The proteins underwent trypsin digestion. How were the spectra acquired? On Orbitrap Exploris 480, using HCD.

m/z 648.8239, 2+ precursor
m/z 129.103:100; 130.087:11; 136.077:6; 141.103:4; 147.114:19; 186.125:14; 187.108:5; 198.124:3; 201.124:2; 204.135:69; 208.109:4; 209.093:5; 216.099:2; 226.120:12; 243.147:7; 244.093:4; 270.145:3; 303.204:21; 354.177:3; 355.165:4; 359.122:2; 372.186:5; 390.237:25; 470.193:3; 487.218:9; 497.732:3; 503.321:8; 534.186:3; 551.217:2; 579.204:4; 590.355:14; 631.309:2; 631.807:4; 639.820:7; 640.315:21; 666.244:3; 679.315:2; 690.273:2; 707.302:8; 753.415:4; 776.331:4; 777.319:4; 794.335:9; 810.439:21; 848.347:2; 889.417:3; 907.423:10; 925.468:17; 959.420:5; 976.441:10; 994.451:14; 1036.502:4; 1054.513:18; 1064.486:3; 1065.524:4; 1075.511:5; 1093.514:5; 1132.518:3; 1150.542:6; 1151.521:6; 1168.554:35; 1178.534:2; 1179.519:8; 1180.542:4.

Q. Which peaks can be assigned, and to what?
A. y1-18 at 129.103, y1-17 at 130.087, immonium Y at 136.077, y1 at 147.114, y2-18 at 186.125, y2-17 at 187.108, int. SL at 201.124, y2 at 204.135, int. NE-28 at 216.099, b2-17 at 226.120, b2 at 243.147, int. NE at 244.093, y3 at 303.204, b3-18 at 354.177, b3-17 at 355.165, int. NED at 359.122, b3 at 372.186, y4 at 390.237, b4-17 at 470.193, b4 at 487.218, b9^2 at 497.732, y5 at 503.321, y6 at 590.355, prec-18^2 at 639.820, prec-17^2 at 640.315, b6-17 at 690.273, b6 at 707.302, y7 at 753.415, b7-18 at 776.331, b7 at 794.335, y8 at 810.439, b8-18 at 889.417, b8 at 907.423, y9 at 925.468, b9-18 at 976.441, b9 at 994.451, y10-18 at 1036.502, y10 at 1054.513, a10 at 1065.524, b10-18 at 1075.511, b10 at 1093.514, b11 at 1150.542, y11-17 at 1151.521, y11 at 1168.554

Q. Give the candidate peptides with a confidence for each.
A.
* KNEDGYSLSVGK (99%)

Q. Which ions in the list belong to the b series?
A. b2, b3, b4, b6, b7, b8, b9, b10 and b11.

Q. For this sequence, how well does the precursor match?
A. Computed m/z 648.8251, giving -1.9 ppm error.

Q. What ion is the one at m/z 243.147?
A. The signal at m/z 243.147 corresponds to b2, namely the first 2 residues (KN), charge 1+.